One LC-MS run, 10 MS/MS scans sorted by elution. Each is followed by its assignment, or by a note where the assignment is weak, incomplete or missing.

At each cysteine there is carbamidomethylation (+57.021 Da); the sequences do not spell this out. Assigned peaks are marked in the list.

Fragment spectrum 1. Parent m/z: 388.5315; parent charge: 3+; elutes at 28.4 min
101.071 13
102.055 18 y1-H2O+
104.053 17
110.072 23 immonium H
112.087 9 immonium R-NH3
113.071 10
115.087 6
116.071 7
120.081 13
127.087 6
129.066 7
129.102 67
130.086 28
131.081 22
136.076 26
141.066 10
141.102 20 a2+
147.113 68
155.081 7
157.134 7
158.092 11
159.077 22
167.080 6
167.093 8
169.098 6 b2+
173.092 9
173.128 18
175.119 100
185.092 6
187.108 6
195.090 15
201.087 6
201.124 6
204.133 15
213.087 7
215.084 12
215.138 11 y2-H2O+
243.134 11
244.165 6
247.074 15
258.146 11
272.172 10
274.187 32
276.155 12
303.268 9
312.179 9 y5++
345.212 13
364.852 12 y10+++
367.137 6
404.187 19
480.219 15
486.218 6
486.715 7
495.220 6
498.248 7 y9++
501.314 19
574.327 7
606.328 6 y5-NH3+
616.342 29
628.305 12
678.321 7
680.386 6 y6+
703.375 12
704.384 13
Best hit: APADEGHRPLT
Confidence in the match: 0.75
Alternative assignments: ELNKEMAAEK as its M+1 isotope (0.10)

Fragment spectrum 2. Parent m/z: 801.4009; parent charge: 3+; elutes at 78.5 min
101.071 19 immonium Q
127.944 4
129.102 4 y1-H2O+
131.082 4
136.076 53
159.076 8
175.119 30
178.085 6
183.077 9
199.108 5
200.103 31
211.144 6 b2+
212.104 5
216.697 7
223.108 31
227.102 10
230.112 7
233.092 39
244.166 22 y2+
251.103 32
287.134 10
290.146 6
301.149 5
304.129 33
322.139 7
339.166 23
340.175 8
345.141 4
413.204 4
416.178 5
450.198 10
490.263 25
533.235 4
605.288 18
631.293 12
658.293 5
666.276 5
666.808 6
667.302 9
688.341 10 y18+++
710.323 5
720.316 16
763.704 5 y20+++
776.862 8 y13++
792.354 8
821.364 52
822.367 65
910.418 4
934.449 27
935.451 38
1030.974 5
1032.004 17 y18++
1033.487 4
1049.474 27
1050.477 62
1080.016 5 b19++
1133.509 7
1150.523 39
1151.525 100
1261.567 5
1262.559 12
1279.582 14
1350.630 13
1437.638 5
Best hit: IPEPVQSVPEEESHRESEVPK
Confidence in the match: 0.90
Chemical formula: C103H164N28O38 | Stretches of unproven order: P4-V8, P9-V19, P20-K21
Likely co-fragmented peptide: YSAQTDITDDSLDR [z=2] - y1+ 175.119, b2+ 251.103, y2+ 290.146, b3+ 322.139, b4+ 450.198, y4+ 490.263, y5+ 605.288, b6+ 666.276, y6+ 720.316, y7+ 821.364, y8+ 934.449, y9+ 1049.474, y10+ 1150.523

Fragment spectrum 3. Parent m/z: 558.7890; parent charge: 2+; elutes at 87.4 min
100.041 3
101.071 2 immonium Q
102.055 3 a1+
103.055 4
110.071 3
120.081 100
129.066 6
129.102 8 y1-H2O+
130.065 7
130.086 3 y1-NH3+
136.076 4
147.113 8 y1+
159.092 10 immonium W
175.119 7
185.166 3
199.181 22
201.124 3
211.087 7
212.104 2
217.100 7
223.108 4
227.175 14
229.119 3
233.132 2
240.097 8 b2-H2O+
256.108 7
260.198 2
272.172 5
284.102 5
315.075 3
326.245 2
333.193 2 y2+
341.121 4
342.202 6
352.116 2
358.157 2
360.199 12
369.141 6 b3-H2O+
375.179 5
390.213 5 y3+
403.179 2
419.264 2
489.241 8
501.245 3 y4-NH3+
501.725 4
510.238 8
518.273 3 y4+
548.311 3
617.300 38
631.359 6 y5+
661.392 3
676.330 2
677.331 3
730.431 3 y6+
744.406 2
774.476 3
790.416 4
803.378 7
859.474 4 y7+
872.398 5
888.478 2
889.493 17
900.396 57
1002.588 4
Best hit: EQEVLQGWK
Confidence in the match: 0.90
Chemical formula: C50H77N13O16 | Stretches of unproven order: E1-Q2

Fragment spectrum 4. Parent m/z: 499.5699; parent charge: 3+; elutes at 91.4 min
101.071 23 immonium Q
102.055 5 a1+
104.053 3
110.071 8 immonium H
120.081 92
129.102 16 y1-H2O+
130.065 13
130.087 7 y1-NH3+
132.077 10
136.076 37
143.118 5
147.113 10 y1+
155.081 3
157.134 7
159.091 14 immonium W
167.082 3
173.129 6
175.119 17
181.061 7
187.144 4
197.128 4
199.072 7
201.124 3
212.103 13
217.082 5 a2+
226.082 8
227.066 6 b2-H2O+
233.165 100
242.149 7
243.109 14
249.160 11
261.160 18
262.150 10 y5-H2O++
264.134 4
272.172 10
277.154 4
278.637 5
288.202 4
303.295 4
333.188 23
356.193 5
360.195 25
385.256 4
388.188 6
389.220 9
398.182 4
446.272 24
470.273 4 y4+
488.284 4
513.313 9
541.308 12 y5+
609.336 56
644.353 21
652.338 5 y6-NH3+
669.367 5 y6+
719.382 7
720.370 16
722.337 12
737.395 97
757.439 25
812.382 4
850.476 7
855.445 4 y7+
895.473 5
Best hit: EDPNWWQASHVK
Confidence in the match: 0.90
Chemical formula: C68H93N19O20 | Stretches of unproven order: E1-W5, S9-V11
Likely co-fragmented peptide: NQLMQLPR [z=2] - y1+ 175.119, b2+ 243.109, y2+ 272.172, b3+ 356.193, y3+ 385.256, y4+ 513.313, y5+ 644.353, y6+ 757.439

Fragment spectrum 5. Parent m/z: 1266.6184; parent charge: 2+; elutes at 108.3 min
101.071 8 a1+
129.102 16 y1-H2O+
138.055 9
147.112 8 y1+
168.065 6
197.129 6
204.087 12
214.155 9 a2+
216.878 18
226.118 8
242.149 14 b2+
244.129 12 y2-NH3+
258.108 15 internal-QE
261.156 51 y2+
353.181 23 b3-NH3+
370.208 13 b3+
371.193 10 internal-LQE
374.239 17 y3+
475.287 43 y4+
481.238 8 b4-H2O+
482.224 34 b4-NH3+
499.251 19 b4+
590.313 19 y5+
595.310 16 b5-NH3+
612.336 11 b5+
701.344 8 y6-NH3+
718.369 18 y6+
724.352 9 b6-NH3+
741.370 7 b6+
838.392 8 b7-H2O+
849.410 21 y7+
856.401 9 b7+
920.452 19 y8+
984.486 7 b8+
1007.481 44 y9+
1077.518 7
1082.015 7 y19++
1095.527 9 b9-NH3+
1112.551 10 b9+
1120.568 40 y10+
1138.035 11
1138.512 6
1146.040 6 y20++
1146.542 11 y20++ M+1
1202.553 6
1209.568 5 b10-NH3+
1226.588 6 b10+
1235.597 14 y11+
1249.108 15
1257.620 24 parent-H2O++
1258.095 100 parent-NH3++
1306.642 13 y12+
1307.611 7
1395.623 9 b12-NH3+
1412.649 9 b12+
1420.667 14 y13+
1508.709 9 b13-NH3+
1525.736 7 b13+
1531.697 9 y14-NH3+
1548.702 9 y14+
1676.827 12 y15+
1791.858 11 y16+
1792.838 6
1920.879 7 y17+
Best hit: QLQELEDKQNADISAMQDTINK
Confidence in the match: 0.99
Chemical formula: C104H174N30O41S | Stretches of unproven order: Q1-L2

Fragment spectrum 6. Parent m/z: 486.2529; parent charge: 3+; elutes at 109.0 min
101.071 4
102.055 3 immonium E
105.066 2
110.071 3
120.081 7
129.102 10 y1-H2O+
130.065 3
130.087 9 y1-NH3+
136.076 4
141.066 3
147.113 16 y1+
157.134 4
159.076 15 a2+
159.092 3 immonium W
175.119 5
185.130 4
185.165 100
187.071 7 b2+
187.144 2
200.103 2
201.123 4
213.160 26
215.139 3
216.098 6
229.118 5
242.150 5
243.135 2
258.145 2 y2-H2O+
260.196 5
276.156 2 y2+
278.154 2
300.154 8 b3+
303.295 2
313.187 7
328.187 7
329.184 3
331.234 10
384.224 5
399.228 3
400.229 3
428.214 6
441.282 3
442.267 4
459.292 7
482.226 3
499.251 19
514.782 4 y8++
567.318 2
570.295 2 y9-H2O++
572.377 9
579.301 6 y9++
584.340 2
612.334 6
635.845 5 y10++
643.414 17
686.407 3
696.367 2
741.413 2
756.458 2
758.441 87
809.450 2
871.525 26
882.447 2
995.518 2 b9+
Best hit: DALELRPAEWEK
Confidence in the match: 0.99
Chemical formula: C65H101N17O21 | Stretches of unproven order: D1-A2, L5-E9

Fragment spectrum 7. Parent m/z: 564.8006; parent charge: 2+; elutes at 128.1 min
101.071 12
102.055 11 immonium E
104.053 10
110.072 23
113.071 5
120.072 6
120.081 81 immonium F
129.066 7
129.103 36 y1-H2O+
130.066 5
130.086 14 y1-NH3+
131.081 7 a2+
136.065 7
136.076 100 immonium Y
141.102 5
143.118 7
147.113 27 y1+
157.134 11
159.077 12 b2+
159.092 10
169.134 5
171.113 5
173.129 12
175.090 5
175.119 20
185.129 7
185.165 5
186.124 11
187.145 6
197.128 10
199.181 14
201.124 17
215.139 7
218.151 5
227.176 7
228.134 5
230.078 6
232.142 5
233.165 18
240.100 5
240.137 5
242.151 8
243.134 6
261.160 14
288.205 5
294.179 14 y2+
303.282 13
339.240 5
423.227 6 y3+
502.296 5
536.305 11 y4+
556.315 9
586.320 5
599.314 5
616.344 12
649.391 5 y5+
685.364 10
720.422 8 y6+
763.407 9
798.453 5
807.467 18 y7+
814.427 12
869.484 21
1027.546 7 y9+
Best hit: TGYSAILEFK
Confidence in the match: 0.99
Chemical formula: C53H81N11O16 | Stretches of unproven order: none

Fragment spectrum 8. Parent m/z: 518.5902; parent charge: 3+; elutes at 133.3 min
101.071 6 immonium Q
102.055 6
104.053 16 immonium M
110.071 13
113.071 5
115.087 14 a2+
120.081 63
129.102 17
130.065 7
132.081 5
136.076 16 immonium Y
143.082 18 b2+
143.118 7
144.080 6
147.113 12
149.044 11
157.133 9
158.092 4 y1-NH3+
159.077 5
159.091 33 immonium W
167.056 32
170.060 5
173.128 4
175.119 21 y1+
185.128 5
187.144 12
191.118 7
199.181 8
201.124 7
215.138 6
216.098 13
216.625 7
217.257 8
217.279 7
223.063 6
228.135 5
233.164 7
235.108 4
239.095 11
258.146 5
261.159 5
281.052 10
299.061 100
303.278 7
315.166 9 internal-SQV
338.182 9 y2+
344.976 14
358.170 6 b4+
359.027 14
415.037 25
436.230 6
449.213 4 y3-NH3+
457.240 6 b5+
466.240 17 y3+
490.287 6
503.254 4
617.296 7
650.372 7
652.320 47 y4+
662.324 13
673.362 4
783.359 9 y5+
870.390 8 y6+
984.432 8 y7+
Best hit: AASQVLNSMWQYR
Confidence in the match: 0.99
Chemical formula: C68H104N20O20S | Stretches of unproven order: S3-Q4

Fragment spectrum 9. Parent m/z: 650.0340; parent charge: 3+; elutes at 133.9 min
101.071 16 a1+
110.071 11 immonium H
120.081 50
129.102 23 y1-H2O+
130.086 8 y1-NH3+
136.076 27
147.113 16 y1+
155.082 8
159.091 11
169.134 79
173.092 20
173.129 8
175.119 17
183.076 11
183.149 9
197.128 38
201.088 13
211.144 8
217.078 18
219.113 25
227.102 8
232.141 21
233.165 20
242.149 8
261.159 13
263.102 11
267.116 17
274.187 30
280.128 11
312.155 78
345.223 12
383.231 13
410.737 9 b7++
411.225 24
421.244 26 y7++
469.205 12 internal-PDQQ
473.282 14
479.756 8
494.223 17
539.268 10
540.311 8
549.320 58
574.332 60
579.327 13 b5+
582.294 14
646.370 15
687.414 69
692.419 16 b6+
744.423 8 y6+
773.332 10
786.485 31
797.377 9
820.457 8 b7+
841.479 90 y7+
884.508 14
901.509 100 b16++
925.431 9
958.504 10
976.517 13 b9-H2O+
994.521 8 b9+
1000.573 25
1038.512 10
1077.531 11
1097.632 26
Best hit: QSHLLLQSSIPDQQLLK
Confidence in the match: 0.90
Chemical formula: C86H146N24O27 | Stretches of unproven order: Q1-L5, D12-L16
Likely co-fragmented peptide: EAPVDVLTQIGR [z=2] - y1+ 175.119, b2+ 201.088, y2+ 232.141, y3+ 345.223, y4+ 473.282, y5+ 574.332, y6+ 687.414, y7+ 786.485, y9+ 1000.573, y10+ 1097.632

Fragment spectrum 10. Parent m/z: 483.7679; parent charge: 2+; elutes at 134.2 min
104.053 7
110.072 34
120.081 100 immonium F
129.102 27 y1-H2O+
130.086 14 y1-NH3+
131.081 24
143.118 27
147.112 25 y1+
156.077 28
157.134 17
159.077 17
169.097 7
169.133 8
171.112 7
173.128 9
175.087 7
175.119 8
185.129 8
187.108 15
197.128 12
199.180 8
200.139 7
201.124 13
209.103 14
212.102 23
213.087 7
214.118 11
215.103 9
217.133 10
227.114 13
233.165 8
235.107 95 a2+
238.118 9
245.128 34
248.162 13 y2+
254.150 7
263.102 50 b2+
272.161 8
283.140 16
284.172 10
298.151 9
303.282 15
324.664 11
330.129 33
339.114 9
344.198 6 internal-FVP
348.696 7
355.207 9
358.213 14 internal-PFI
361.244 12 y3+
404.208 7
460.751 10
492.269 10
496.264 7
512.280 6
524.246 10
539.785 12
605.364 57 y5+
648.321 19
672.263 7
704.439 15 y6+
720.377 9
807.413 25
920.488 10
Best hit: DFVPFITK
Confidence in the match: 0.99
Chemical formula: C48H71N9O12 | Stretches of unproven order: D1-F2, P4-F5

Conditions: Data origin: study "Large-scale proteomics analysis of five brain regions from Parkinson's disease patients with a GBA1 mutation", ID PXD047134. In terms of species, the sample is from Homo sapiens. Non-targeted proteomics of post-mortem brain tissue from Parkinson's disease patients with a GBA1 mutation, idiopathic Parkinson's disease patients and matched controls. The study asks how protein levels and pathways differ between these groups across five brain regions. Sample details: material: brain tissue; clinical group: control. Peptides were generated by digestion with trypsin. Instrument: Q Exactive HF; fragmentation: HCD.